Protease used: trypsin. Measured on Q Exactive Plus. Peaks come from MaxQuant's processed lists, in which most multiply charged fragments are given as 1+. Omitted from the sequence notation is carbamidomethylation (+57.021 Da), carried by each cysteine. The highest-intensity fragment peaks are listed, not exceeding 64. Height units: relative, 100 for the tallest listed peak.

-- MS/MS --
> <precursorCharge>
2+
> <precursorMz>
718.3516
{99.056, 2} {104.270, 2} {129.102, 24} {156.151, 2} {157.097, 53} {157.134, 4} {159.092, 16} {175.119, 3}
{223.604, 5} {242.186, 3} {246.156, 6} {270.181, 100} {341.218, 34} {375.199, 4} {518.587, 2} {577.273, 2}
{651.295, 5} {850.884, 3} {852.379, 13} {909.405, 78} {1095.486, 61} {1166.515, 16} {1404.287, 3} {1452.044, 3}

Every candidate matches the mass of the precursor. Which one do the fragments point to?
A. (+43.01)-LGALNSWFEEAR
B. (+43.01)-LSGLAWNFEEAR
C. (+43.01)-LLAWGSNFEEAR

Answer: C ((+43.01)-LLAWGSNFEEAR). Count of matched b and y ions: 4 for A, 4 for B and 10 for C.

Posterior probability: 85%
Explained peaks: 270.181 is b2, 909.405 is y8, 1095.486 is y9, 157.097 is b1, 341.218 is b3, 129.102 is a1, 1166.515 is y10, 159.092 is Imm-W, 852.379 is y7, 246.156 is y2, 375.199 is y3, 175.119 is y1, 242.186 is a2